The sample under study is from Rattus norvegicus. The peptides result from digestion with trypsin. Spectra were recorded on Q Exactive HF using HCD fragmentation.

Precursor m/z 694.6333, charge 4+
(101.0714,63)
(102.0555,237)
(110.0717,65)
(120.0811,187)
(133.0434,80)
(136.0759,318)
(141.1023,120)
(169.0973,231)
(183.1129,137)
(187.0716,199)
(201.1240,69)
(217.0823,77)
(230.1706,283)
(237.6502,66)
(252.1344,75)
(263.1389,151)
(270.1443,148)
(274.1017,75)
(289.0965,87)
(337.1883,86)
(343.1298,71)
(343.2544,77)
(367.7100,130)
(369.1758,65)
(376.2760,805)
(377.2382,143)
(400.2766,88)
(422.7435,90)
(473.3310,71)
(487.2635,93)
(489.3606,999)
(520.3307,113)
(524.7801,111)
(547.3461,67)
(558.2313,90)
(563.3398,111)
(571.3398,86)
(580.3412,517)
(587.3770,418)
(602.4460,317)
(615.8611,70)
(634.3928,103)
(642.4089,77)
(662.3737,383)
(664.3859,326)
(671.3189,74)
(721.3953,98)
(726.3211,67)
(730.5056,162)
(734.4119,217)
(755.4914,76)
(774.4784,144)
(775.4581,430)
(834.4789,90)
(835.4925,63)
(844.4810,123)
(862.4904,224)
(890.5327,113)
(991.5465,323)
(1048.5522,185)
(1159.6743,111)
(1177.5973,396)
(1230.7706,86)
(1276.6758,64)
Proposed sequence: [+229.1629]-LGFDISEGEVTAPAPATC[+57.0215]QILK[+229.1629] [secure]
Error: +4.0 ppm; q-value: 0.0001
Annotated peaks: 101.0714 = Q immonium; 102.0555 = E immonium; 120.0811 = F immonium; 133.0434 = C(cam) immonium; 141.1023 = internal-AP-CO; 169.0973 = internal-AP; 183.1129 = internal-IS-H2O; 187.0716 = internal-EG; 201.1240 = internal-IS; 217.0823 = internal-SE; 230.1706 = tag ion; 252.1344 = internal-TAP-H2O; 270.1443 = internal-TAP; 274.1017 = internal-SEG; 289.0965 = internal-C[+57.0215]Q; 337.1883 = internal-APAP; 343.2544 = b1; 376.2760 = y1; 400.2766 = b2; 489.3606 = y2; 547.3461 = b3; 571.3398 = y8-H2O++; 580.3412 = y8++; 602.4460 = y3; 615.8611 = y9++; 662.3737 = b4; 664.3859 = y10++; 671.3189 = internal-PATC[+57.0215]QI; 730.5056 = y4; 775.4581 = b5; 844.4810 = b6-H2O; 862.4904 = b6; 890.5327 = y5; 1048.5522 = b8; 1159.6743 = y8; 1177.5973 = b9; 1276.6758 = b10